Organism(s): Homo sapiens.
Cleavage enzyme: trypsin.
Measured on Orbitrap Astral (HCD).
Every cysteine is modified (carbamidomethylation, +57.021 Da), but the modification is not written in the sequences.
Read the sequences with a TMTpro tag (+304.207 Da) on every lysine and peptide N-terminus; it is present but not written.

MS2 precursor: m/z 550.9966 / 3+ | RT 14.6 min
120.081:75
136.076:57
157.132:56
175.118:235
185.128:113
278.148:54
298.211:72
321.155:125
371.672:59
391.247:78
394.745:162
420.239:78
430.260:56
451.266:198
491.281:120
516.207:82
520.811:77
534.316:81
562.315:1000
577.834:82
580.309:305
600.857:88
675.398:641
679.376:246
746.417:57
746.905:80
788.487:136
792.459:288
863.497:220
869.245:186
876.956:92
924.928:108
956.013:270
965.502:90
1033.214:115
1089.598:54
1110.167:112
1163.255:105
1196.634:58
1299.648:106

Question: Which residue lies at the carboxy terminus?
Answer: That is arginine (R).

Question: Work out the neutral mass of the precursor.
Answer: Subtract 1.00728 from the m/z and multiply the result by 3: 1649.968 Da.

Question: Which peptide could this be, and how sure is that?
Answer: DAAILAIVEIYR
Reliability: almost certain

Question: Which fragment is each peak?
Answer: 175.118 y1 +R, 451.266 y3 +IY, 580.309 y4 +E, 679.376 y5 +V, 792.459 y6 +I, 863.497 y7 +A, 420.239 b1 +D, 491.281 b2 +A, 562.315 b3 +A, 675.398 b4 +I, 788.487 b5 +L, 321.155 y2-NH3, 534.316 a3, 157.132 internal AI-CO, 185.128 internal AI, 298.211 internal AIL, 136.076 immonium Y

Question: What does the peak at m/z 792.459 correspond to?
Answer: For m/z 792.459, the assignment is y6: the last 6 residues (IVEIYR), charge 1+.

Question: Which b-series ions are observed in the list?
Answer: b1, b2, b3, b4 and b5.

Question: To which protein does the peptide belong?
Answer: Isoform 3 of CLIP-associating protein 2 (CLASP2, O75122-3), residues 185 to 196.

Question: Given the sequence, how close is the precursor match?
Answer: The error is +0.2 ppm relative to the theoretical m/z of 550.9965.